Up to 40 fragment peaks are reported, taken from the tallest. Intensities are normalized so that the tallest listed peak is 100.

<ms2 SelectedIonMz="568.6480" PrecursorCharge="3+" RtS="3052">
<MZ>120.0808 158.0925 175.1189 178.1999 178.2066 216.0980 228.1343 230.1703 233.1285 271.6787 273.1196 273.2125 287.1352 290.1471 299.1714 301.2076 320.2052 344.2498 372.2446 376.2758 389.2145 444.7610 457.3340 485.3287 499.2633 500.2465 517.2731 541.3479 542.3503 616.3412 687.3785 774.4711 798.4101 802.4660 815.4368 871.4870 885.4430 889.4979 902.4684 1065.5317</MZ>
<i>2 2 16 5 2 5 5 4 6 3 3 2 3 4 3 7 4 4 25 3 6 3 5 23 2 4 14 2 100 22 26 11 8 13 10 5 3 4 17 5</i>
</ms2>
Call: (tmt)-AAIGPYSQAVQVDR - very strong, 99%
Chemical formula: C72[13C]4H123N20[15N]O23 | Share of listed intensity explained: 92% | Cleavages seen: 13 of 13 | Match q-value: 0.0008 | Protein match: 2-iminobutanoate/2-iminopropanoate deaminase (Rida, P52760) | Taxon: Mus musculus | Precursor neutral mass: 1702.922 Da | Residues the ladder does not order: none
Interpreted peaks: y1 175.1189, y2 290.1471, y3 389.2145, y4 517.2731, y5 616.3412, y6 687.3785, y7 815.4368, y8 902.4684, y9 1065.5317, b1 301.2076, b2 372.2446, b3 485.3287, b4 542.3503, b6 802.4660, b7 889.4979, y1-NH3 158.0925, y2-NH3 273.1196, y4-H2O 499.2633, y4-NH3 500.2465, y7-NH3 798.4101, y8-NH3 885.4430, b7-H2O 871.4870, a1 273.2125, a2 344.2498, a3 457.3340, a6 774.4711, internal-SQ 216.0980, internal-VQ 228.1343, internal-SQA 287.1352, internal-QAV 299.1714, tag ion 230.1703

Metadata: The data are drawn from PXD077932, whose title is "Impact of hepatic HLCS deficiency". The sample was prepared from Mus musculus. The sample: run type: fraction series; material: liver; genotype: Hlcs floxed; time: 24 h fasted; tmt mix: eGFP-injected control and iCre-injected Hlcs liver knockout; fraction: 13. The digestion used trypsin. Instrument: Orbitrap Fusion Lumos, HCD.